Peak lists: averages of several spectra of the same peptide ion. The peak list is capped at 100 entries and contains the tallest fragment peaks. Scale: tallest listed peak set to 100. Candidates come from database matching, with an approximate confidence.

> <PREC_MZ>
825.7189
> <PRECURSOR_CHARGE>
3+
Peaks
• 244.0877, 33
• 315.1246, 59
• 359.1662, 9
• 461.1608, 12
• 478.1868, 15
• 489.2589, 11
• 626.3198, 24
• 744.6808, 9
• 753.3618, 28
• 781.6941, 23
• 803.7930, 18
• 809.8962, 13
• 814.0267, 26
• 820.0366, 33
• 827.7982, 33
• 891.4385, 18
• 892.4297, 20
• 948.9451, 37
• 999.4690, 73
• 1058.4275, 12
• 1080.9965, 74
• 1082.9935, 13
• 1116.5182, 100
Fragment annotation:
489.2589	y_4
626.3198	y_5 +H
753.3618	y_13++
809.8962	y_14++ +L
891.4385	y_15++ +Y
948.9451	y_16++ +D
999.4690	y_17++ +T
1080.9965	y_18++ +Y
1116.5182	y_19++ +A
744.6808	y_19+++
244.0877	b_2 +DQ
315.1246	b_3 +A
478.1868	b_4 +Y
461.1608	b_4-NH3
820.0366	precursor-NH3+++
Peptide call: DQAYTDYLHGIQDSELHNLDK
Estimated probability: 90%
PTMs: none | Chemical formula: C107H159N29O39 | Intensity explained: 78%

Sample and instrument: The sample was taken from Zea mays. Precursors were fragmented using CID.